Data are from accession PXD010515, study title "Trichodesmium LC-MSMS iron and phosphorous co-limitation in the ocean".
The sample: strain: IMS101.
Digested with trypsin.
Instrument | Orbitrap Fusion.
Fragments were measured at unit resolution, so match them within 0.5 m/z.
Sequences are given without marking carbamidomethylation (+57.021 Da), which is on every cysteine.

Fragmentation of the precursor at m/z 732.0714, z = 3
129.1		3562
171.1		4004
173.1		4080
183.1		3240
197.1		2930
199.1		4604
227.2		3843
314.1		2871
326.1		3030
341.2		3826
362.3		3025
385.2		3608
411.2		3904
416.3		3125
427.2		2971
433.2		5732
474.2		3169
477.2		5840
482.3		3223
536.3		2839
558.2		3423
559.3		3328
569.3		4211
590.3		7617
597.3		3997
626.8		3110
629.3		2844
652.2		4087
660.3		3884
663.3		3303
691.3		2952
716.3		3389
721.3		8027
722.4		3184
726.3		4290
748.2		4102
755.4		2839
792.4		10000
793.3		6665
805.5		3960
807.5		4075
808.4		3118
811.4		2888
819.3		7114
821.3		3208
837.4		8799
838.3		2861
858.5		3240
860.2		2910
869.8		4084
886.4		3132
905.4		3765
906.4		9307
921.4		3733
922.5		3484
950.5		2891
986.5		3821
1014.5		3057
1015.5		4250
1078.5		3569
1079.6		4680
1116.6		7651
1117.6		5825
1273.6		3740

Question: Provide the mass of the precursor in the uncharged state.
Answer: Using (m/z − 1.00728) × 3, the mass is 2193.192 Da.

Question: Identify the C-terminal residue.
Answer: K, lysine.

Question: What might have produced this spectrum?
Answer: {"FREM[+15.9949]AVSLQPLTGLLDFIK": 0.99}

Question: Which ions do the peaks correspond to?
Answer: y_8 906.4, b_7 837.4, y_10 1116.6, b_7-H2O 819.3, y_10 13C 1117.6, b_3 433.2, prec-H2O+++ 726.3, y_7 805.5, b_9 1078.5, y_1-H2O 129.1, b_8 950.5, b_7 13C 838.3